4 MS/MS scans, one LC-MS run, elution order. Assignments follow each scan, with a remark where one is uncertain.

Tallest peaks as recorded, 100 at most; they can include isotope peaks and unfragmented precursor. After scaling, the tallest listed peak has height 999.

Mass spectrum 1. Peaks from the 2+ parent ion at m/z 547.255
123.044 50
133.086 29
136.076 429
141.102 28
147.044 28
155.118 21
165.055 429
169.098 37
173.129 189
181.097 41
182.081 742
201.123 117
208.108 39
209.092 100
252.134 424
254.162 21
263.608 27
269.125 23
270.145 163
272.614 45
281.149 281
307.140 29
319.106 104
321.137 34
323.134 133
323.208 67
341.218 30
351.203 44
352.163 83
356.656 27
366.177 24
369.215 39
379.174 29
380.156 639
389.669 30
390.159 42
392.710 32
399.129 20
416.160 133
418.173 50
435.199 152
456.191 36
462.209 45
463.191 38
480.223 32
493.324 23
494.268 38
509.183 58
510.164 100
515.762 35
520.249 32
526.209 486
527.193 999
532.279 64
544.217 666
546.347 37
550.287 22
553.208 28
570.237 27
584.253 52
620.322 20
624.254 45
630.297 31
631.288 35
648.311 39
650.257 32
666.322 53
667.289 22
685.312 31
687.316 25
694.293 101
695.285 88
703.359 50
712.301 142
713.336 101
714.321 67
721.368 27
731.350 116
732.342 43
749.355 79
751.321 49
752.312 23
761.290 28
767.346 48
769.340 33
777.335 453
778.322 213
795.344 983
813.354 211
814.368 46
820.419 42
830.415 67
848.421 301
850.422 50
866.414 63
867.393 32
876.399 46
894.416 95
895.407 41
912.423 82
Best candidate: QPNGM(+15.99)PATVY
Confidence in the match: 0.99
Molecular formula: C47H72N12O16S
Share of listed intensity explained: 68%
Cleavages seen: 4 of 9
From protein: Myelin-associated neurite-outgrowth inhibitor (FAM168B, A1KXE4)
Observed mass: 1092.495 Da
Annotation:
182.081,y1
281.149,y2
550.287,y5
544.217,b5
712.301,b7
813.354,b8
912.423,b9
532.279,y5-H2O
208.108,b2-H2O
209.092,b2-NH3
323.134,b3-NH3
379.174,b4-H2O
380.156,b4-NH3
480.223,b5-CH4SO
526.209,b5-H2O
527.193,b5-NH3
648.311,b7-CH4SO
694.293,b7-H2O
695.285,b7-NH3
749.355,b8-CH4SO
795.344,b8-H2O
848.421,b9-CH4SO
894.416,b9-H2O
141.102,internal PA-CO
169.098,internal PA
173.129,internal TV-CO
201.123,internal TV
252.134,internal PAT-H2O
269.125,internal PNG
270.145,internal PAT
319.106,internal NGM(+15.99)
369.215,internal PATV
416.160,internal PNGM(+15.99)
584.253,internal PNGM(+15.99)PA
136.076,imm Y

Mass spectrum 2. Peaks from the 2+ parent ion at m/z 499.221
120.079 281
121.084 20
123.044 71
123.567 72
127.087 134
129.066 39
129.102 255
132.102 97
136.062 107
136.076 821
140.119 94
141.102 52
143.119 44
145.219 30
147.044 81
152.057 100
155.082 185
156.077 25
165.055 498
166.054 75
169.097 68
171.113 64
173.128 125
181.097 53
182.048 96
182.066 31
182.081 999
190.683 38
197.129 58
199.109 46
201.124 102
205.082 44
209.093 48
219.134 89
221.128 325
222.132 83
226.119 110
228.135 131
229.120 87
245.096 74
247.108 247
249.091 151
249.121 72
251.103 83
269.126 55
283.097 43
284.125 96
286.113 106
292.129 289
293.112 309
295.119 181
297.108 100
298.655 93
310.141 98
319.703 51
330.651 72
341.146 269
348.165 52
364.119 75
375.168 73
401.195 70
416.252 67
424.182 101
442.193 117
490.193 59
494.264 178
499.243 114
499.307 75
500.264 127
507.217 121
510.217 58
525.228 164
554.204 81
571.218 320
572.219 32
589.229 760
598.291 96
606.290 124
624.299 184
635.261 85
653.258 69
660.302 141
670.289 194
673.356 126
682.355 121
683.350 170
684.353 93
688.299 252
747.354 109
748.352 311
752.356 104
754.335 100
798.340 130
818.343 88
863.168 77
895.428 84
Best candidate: GPADTM(+15.99)VQY
Confidence in the match: 0.99
Molecular formula: C42H64N10O16S
Share of listed intensity explained: 45%
Cleavages seen: 7 of 8
From protein: Mediator of RNA polymerase II transcription subunit 20 (MED20, Q9H944)
Observed mass: 996.427 Da
Annotation:
182.081,y1
310.141,y2
155.082,b2
226.119,b3
341.146,b4
442.193,b5
589.229,b6
688.299,b7
292.129,y2-H2O
293.112,y2-NH3
424.182,b5-H2O
525.228,b6-CH4SO
571.218,b6-H2O
624.299,b7-CH4SO
670.289,b7-H2O
752.356,b8-CH4SO
798.340,b8-H2O
127.087,a2
660.302,a7
284.125,internal PAD
364.119,internal DTM(+15.99)
375.168,internal M(+15.99)VQ
136.076,imm Y
572.219,b6-H2O M+1

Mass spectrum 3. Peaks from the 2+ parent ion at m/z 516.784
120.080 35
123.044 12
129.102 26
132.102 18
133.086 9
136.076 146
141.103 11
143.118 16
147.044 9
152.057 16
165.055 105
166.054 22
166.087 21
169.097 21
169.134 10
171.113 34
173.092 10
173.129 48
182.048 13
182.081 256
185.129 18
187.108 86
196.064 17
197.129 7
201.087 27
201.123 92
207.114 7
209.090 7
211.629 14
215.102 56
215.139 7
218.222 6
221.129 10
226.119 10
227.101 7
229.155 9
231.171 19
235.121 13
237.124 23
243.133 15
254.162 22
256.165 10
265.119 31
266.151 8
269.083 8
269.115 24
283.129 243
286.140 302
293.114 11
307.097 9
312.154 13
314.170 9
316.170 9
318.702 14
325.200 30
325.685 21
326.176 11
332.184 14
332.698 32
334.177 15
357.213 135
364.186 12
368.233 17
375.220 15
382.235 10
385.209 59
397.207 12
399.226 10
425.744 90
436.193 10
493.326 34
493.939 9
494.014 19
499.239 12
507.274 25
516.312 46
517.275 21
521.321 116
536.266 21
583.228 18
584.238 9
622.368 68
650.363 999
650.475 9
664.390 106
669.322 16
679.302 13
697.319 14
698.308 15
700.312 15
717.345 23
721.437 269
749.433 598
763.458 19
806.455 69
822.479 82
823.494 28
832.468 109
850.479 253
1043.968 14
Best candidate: no confident match
Observed mass: 1031.553 Da

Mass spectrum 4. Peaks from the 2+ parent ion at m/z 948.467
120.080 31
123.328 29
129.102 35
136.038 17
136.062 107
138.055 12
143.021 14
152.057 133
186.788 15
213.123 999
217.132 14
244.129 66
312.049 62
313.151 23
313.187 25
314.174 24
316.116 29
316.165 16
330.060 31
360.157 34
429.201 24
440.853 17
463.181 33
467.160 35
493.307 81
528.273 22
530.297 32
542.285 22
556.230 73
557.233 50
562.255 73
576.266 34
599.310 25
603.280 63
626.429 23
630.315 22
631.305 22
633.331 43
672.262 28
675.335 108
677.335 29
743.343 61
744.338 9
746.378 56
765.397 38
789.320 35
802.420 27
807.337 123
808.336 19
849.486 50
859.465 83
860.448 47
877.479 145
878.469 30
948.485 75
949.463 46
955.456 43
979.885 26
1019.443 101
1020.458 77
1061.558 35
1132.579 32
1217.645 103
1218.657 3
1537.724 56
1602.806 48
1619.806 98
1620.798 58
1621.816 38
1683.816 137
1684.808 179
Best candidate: SKNSLSFLPSGVFDGM(+15.99)PP
Confidence in the match: 0.90
Molecular formula: C85H130N20O27S
Share of listed intensity explained: 55%
Cleavages seen: 6 of 17
From protein: Toll-like receptor 7 (TLR7, Q9NYK1)
Observed mass: 1894.919 Da
Annotation:
213.123,y2
360.157,y3
1019.443,y10
530.297,b5
877.479,b8
1061.558,b10
1217.645,b12
1683.816,b16
955.456,y10-CH4SO
313.151,b3-NH3
599.310,b6-H2O
746.378,b7-H2O
859.465,b8-H2O
860.448,b8-NH3
1619.806,b16-CH4SO
849.486,a8
244.129,internal SGV
467.160,internal FDGM(+15.99)
603.280,internal PSGVFD
120.080,imm F
1218.657,b12 M+1
1620.798,b16-CH4SO M+1
1684.808,b16 M+1

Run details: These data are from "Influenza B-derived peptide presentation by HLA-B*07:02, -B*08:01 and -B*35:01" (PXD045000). The specimen is from Homo sapiens. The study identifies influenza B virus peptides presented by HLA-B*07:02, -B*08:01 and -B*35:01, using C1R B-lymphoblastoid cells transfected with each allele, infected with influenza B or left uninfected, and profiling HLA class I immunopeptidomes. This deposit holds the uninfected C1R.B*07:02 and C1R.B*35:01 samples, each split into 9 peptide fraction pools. Conditions of this sample: strain: C1R.B*35:01; material: B-lymphoblastoid cells; genotype: transfected with HLA-B*35:01; treatment: uninfected; extract: HLA class I peptides immunopurified with W6/32 antibody; fraction: pool 3. No protease was added before measurement. Instrument for these spectra: Q Exactive.